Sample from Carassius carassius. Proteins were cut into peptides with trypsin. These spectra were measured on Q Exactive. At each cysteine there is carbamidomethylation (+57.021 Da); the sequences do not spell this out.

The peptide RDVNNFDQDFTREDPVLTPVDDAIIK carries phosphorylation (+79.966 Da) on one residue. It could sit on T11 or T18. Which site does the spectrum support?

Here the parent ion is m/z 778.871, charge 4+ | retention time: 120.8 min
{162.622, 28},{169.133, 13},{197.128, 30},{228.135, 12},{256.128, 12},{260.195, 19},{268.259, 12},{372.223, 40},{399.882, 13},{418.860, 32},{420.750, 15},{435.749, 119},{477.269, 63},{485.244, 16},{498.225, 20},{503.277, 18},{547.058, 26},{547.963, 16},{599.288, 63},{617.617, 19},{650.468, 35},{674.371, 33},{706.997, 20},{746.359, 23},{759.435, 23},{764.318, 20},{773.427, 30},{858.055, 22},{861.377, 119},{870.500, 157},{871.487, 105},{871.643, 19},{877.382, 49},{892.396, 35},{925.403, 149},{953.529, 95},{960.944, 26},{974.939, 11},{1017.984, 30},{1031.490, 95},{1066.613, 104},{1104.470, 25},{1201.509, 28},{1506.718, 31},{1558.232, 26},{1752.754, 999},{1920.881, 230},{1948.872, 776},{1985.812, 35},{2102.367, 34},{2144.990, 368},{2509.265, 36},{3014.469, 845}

Checked against b15++ at 925.403, b14 at 1752.754 and b16 at 1948.872: T18 fits, no fit for T11. It sits on T18: RDVNNFDQDFTREDPVLT[Phospho]PVDDAIIK.

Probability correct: 99%
Peak assignments: 260.195 = y2 | 674.371 = y6 | 773.427 = y7 | 870.500 = y8 | 435.749 = y8++ | 485.244 = b4 | 599.288 = b5 | 746.359 = b6 | 861.377 = b7 | 1104.470 = b9 | 1752.754 = b14 | 925.403 = b15++ | 1948.872 = b16 | 974.939 = b16++ | 1031.490 = b17++ | 953.529 = y9-H3PO4 | 477.269 = y9-H3PO4++ | 1066.613 = y10-H3PO4 | 2144.990 = b18-H3PO4 | 1920.881 = a16 | 169.133 = int PV-CO | 197.128 = int PV | 498.225 = int REDP